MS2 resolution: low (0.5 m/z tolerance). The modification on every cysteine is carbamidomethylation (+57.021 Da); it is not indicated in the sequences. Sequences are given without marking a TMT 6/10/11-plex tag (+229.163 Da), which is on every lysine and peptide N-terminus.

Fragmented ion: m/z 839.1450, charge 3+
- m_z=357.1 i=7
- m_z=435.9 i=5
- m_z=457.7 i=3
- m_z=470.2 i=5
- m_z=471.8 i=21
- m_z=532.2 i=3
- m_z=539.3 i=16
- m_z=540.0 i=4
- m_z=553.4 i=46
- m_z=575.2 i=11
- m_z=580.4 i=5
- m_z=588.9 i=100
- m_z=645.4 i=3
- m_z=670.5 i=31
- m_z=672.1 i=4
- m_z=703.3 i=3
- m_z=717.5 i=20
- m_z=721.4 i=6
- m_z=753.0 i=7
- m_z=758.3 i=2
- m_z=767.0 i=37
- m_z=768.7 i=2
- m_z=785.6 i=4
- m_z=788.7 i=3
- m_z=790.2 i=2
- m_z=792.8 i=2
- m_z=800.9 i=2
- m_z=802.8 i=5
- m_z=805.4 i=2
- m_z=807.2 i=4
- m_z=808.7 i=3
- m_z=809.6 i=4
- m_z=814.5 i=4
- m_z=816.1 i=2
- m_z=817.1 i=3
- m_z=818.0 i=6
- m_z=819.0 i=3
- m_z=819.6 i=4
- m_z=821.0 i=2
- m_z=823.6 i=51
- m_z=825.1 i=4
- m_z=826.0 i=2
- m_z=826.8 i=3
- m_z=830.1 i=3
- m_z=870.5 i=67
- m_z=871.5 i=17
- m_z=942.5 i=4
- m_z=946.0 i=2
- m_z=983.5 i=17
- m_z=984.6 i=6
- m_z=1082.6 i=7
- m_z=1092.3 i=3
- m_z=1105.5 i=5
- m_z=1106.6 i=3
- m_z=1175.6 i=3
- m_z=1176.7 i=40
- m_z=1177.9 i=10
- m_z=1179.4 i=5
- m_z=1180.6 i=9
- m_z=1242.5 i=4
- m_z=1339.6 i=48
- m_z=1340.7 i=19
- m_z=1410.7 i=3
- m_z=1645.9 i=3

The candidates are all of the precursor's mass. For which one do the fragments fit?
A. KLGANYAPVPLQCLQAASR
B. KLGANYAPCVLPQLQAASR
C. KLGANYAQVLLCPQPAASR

Option B. Matched fragment ions of the b and y series: 14 for A, 21 for B and 10 for C.

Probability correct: 0.99
Fragment matches: 532.2 y5; 645.4 y6; 870.5 y8; 983.5 y9; 1082.6 y10; 1242.5 y11; 1339.6 y12; 670.5 y12 2+; 1410.7 y13; 942.5 b5; 471.8 b5 2+; 1105.5 b6; 553.4 b6 2+; 1176.7 b7; 588.9 b7 2+; 717.5 b9 2+; 767.0 b10 2+; 1645.9 b11; 823.6 b11 2+; 1092.3 b16 2+; 814.5 b11-H2O 2+; 871.5 y8 isotope; 984.6 y9 isotope; 1106.6 b6 isotope; 1177.9 b7 isotope; 1340.7 y12 isotope